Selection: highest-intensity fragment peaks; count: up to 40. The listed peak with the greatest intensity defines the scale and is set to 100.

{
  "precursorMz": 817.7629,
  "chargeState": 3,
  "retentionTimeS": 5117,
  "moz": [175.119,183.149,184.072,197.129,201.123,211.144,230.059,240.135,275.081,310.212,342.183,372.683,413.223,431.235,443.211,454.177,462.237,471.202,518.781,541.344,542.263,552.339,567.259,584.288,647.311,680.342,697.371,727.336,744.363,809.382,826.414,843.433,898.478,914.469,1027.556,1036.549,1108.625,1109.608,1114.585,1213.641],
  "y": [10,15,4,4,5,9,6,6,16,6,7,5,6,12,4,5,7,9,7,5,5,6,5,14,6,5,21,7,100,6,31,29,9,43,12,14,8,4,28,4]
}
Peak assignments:
| m/z | ion |
|---|---|
| 175.119 | y1 |
| 197.129 | int(PV) |
| 201.123 | int(SI) |
| 310.212 | int(PVL) |
| 372.683 | y7++ |
| 413.223 | y4-H2O |
| 431.235 | y4 |
| 542.263 | y5-H2O |
| 552.339 | int(PVLLE) |
| 647.311 | y6 |
| 727.336 | y7-NH3 |
| 744.363 | y7 |
| 843.433 | y8 |
| 914.469 | y9 |
| 1027.556 | y10 |
| 1036.549 | b9 |
| 1114.585 | y11 |
ID: C(+71.04)NPVLLEPVMAVSIAVPSEANAR (35%); or another sequence or form (65%)
Observed mass: 2450.267 Da

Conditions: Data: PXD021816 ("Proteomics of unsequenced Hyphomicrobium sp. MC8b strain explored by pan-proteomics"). The analysed material came from Hyphomicrobium sp. MC8b. The proteins underwent trypsin digestion. The mass spectrometer used for acquisition was Q Exactive HF.